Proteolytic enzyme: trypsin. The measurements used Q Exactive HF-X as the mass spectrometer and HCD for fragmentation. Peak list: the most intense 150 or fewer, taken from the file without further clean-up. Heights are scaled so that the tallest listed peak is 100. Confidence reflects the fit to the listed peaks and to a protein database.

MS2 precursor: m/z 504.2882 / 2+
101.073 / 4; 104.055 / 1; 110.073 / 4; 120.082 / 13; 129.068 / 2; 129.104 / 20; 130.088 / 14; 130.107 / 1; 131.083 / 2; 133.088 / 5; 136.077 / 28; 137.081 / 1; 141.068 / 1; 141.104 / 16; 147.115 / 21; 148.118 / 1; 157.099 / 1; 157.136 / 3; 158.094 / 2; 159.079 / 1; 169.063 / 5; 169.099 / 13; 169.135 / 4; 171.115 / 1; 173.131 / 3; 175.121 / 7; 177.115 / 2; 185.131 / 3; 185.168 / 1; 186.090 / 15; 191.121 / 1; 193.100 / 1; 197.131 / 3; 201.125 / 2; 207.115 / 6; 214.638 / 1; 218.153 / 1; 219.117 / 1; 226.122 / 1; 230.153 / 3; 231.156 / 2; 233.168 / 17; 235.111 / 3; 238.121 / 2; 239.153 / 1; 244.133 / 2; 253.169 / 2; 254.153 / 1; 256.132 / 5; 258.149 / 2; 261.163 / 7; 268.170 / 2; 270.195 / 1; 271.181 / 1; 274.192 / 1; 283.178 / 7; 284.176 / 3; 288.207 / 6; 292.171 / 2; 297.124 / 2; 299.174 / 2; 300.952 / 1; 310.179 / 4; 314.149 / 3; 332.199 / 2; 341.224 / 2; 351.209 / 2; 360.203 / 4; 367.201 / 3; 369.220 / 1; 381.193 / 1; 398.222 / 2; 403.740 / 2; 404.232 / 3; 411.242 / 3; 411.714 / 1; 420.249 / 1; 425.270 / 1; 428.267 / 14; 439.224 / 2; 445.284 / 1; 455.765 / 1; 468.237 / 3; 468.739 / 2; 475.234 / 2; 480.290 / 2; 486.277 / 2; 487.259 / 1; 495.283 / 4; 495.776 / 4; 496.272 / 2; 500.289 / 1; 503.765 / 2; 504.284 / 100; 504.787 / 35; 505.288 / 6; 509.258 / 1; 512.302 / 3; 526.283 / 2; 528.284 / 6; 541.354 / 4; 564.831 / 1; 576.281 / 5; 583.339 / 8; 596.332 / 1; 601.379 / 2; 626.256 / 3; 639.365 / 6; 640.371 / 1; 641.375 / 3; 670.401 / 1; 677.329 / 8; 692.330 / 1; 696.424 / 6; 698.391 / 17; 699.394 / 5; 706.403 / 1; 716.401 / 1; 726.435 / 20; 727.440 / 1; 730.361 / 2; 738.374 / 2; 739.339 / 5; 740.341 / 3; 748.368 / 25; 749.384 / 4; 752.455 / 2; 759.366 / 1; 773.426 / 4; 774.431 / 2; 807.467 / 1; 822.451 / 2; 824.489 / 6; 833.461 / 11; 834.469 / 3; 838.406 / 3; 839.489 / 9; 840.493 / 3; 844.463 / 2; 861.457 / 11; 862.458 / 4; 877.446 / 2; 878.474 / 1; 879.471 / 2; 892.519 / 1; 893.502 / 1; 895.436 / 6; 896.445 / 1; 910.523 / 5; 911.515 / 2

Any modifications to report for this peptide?
No, nothing to report.

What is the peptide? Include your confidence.
PASILQNHK
Probability: 90%

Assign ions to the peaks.
ion	m/z
y1+	147.12
y2+	284.18
y3+	398.22
y4+	526.28
y5+	639.37
y6+	752.46
y7+	839.49
y7++	420.25
y8+	910.52
y8++	455.77
b2+	169.10
b3+	256.13
b4+	369.22
b8+	861.46
y1-H2O+	129.10
y1-NH3+	130.09
y3-NH3+	381.19
y4-NH3+	509.26
y7-NH3+	822.45
y7-H2O++	411.24
y8-H2O+	892.52
y8-NH3+	893.50
b3-H2O+	238.12
b4-H2O+	351.21
b7-H2O+	706.40
a2+	141.10
a4+	341.22
precursor-H2O++	495.28
precursor-NH3++	495.78
imm Q	101.07
imm H	110.07
y1-H2O+ isotope	130.11
y1+ isotope	148.12
y5+ isotope	640.37
y7+ isotope	840.49
b8+ isotope	862.46

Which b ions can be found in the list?
b2, b3, b4 and b8.